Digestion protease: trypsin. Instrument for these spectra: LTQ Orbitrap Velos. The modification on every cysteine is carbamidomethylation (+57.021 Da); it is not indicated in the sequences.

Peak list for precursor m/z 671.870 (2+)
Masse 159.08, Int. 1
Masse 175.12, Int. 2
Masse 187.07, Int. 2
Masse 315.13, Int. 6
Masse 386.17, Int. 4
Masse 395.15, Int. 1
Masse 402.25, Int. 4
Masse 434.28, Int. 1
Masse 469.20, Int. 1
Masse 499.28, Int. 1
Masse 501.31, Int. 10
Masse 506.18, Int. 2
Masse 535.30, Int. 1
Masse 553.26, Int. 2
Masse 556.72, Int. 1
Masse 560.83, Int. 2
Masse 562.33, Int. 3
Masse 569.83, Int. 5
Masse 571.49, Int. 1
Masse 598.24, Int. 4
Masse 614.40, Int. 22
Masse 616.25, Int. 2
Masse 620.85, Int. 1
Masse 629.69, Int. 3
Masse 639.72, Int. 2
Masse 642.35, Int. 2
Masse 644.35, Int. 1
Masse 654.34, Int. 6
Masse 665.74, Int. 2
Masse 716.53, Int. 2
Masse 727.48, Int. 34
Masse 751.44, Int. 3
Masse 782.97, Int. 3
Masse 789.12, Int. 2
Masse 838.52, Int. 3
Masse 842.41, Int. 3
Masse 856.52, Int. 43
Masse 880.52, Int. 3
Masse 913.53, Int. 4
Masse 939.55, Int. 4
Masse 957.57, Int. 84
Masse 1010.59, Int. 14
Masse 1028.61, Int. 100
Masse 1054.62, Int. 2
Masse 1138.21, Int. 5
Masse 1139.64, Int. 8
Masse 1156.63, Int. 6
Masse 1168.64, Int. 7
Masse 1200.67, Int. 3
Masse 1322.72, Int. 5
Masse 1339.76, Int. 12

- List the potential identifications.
  1. DAQATEILVQVR 0.99

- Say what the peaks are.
  175.12 (y1); 402.25 (y3); 501.31 (y4); 614.40 (y5); 727.48 (y6); 856.52 (y7); 957.57 (y8); 1028.61 (y9); 187.07 (b2); 315.13 (b3); 386.17 (b4); 616.25 (b6); 939.55 (y8-H2O); 1010.59 (y9-H2O); 1139.64 (y10-NH3); 569.83 (y10-H2O++); 469.20 (b5-H2O); 598.24 (b6-H2O); 159.08 (a2)

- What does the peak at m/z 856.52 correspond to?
  The peak at m/z 856.52 comes from y7, that is, the last 7 residues (EILVQVR), charge 1+.